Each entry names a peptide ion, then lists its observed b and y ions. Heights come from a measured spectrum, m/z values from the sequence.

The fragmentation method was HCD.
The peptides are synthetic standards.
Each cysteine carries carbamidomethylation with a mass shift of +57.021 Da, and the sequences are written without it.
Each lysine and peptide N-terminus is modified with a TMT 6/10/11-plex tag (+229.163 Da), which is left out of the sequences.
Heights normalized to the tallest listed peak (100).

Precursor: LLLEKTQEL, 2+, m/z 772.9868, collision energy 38
343.254   100 b1
456.338   67 b2
528.365   29 b5^2
569.422   35 b3
578.889   22 b6^2
642.918   36 b7^2
698.465   44 b4
707.440   42 b8^2
847.509   27 y5
976.551   23 y6
1089.635   26 y7
1202.719   27 y8

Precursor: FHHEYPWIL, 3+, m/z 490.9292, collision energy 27
132.102   43 y1
245.186   9 y2
326.182   4 b3^2
377.239   2 b1
390.703   16 b4^2
472.235   84 b5^2
514.298   6 b2
520.761   60 b6^2
613.801   100 b7^2
651.356   4 b3
670.343   21 b8^2
780.399   13 b4
943.462   25 b5

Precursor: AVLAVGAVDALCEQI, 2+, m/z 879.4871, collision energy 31
132.102   5 y1
260.160   36 y2
301.207   9 b1
389.203   14 y3
400.276   18 b2
549.234   29 y4
584.397   71 b4
662.318   6 y5
683.465   100 b5
740.487   44 b6
811.524   98 b7
910.592   66 b8
1025.619   57 b9
1096.656   91 b10
1209.740   63 b11
1369.771   14 b12
1498.814   10 b13

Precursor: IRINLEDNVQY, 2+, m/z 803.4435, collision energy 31
182.081   4 y1
310.140   8 y2
343.254   2 b1
420.287   1 b5^2
484.808   8 b6^2
499.355   3 b2
542.322   82 b7^2
599.343   100 b8^2
612.439   1 b3
648.877   49 b9^2
712.907   66 b10^2
726.482   3 b4
839.566   3 b5
968.609   8 b6
1083.636   30 b7
1197.679   45 b8
1263.633   2 y10
1296.747   28 b9
1424.806   3 b10

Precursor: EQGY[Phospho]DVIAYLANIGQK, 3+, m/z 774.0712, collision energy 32
376.276   27 y1
504.334   14 y2
561.356   100 y3
674.440   17 y4
788.483   28 y5
859.520   22 y6
902.349   18 b5
972.604   5 y7
1001.418   39 b6
1114.502   17 b7
1135.667   3 y8
1185.539   30 b8
1206.704   2 y9
1348.602   10 b9
1461.686   2 b10
1532.724   1 b11

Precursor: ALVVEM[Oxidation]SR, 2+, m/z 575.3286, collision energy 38
175.119   63 y1
262.151   23 y2
301.207   60 b1
409.186   12 y3
414.291   58 b2
513.360   100 b3
538.229   2 y4
612.428   73 b4
637.297   4 y5
736.366   5 y6
741.471   70 b5
849.450   5 y7
888.506   4 b6

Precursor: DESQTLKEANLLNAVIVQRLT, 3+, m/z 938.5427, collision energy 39
233.150   2 y2
345.197   100 b1
389.251   6 y3
474.240   11 b2
517.309   3 y4
561.272   4 b3
616.378   8 y5
630.864   13 b7^2
689.330   9 b4
695.385   23 b8^2
729.462   7 y6
730.904   10 b9^2
787.925   33 b10^2
790.378   9 b5
828.530   5 y7
844.467   18 b11^2
899.567   8 y8
901.009   9 b12^2
903.462   6 b6
956.083   4 y15^2
958.030   14 b13^2
993.549   14 b14^2
1013.610   13 y9
1043.083   4 b15^2
1126.694   10 y10
1170.694   3 y19^2
1235.216   8 y20^2
1239.778   4 y11
1353.821   5 y12
1424.858   8 y13
1553.901   5 y14

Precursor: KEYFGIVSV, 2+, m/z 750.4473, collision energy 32
118.086   1 y1
205.118   9 y2
304.187   2 y3
513.805   9 b4^2
542.316   45 b5^2
587.428   2 b1
598.858   100 b6^2
648.392   81 b7^2
691.908   29 b8^2
716.471   2 b2
879.534   2 b3
1026.602   2 b4
1083.624   4 b5
1196.708   5 b6
1295.776   2 b7

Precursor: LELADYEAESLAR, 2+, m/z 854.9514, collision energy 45
175.119   72 y1
246.156   12 y2
343.254   47 b1
359.240   7 y3
446.272   33 y4
472.297   76 b2
575.315   4 y5
585.381   30 b3
646.352   20 y6
656.418   20 b4
771.445   100 b5
775.394   3 y7
934.508   18 b6
938.458   28 y8
1053.485   3 y9
1063.551   14 b7
1124.522   3 y10
1134.588   3 b8
1237.606   4 y11
1263.631   2 b9
1366.649   1 y12

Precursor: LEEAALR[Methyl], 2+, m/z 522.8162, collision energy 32
189.135   100 y1
302.219   2 y2
343.254   21 b1
373.256   3 y3
444.293   28 y4
472.297   19 b2
573.336   24 y5
601.339   32 b3
672.377   35 b4
702.378   30 y6
743.414   92 b5
856.498   51 b6

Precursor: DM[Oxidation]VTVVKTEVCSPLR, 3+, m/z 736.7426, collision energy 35
175.119   100 y1
345.197   80 b1
385.256   20 y3
472.288   20 y4
624.375   20 b7^2
632.318   10 y5
659.871   20 y9^2
709.405   50 y10^2
731.387   40 y6
739.420   20 b9^2
758.940   40 y11^2
809.463   20 y12^2
858.998   20 y13^2
860.429   10 y7
961.477   20 y8

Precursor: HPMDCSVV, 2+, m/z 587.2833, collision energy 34
118.086   5 y1
217.155   16 y2
355.678   100 b4^2
367.229   90 b1
435.694   77 b5^2
464.217   3 y4
464.282   3 b2
479.210   61 b6^2
528.744   3 b7^2
595.322   26 b3
710.349   34 b4
807.338   3 y7
870.380   13 b5
957.412   32 b6
1056.480   3 b7